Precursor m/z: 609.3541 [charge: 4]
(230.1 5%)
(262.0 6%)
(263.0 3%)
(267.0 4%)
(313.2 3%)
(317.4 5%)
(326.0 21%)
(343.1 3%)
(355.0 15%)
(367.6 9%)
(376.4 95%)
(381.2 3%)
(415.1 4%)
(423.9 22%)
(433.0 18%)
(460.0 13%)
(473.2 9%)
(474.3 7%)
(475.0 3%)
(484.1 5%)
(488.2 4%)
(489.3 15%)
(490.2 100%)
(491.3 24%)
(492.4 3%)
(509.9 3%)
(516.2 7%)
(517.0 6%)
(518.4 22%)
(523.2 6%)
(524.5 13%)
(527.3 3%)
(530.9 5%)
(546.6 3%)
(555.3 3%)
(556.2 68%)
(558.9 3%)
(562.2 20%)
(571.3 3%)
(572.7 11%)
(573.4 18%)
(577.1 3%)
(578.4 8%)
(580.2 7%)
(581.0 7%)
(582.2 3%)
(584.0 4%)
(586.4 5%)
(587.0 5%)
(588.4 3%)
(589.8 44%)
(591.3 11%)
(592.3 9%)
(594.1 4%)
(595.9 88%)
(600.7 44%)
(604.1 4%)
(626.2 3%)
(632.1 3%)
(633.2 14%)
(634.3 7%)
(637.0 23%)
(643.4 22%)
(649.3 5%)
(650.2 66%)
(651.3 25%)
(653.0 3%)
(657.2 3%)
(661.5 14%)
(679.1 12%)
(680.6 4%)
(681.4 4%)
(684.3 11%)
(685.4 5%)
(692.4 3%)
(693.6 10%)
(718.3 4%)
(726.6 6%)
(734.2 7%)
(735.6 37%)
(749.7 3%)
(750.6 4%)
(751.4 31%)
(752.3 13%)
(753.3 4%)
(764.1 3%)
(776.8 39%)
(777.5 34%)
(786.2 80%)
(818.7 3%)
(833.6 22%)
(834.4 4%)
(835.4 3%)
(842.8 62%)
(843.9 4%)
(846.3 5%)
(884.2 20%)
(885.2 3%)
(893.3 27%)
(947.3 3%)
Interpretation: [+229.1629]-IPMLPHLLPDITLTC[+57.0215]NK[+229.1629]
Chance of being right: 0.99
Share of listed intensity explained: 47%; Bond coverage: 12 of 16; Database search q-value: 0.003; Source protein: Tyrosine-protein phosphatase non-receptor type 13 (PTPN13, Q12923); Position in protein: 1874-1890; Observed mass: 2433.387 Da; Stretches of unproven order: P2-M3, P5-H6, P9-D10
Interpreted peaks:
ion	m/z
y2	490.2
y1	376.4
b12(2+)	786.2
y3	650.2
b13(2+)	842.8
b11(2+)	735.6
y4	751.4
b14(2+)	893.3
y3+i	651.3
y2+i	491.3
y9-H2O(2+)	637.0
b13-H2O(2+)	833.6
b14-H2O(2+)	884.2
y3-NH3	633.2
y4+i	752.3
b6(2+)	460.0
b10(2+)	679.1
b8(2+)	572.7
b4	684.3
y2-NH3	473.2
y3-NH3+i	634.3
b4+i	685.4
b1	343.1
b3	571.3

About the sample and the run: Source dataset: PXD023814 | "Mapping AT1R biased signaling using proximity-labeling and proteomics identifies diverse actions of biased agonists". The sample under study is from Homo sapiens. Recorded for this sample: material: cells (streptavidin-enriched proximity-labeled proteins); genotype: doxycycline-inducible AT1R-APEX overexpression; extract: biotin-streptavidin enrichment; method: TMT multiplexed labeling, Orbitrap. enzyme=trypsin. These are CID spectra. MS2 resolution: low (0.5 m/z tolerance).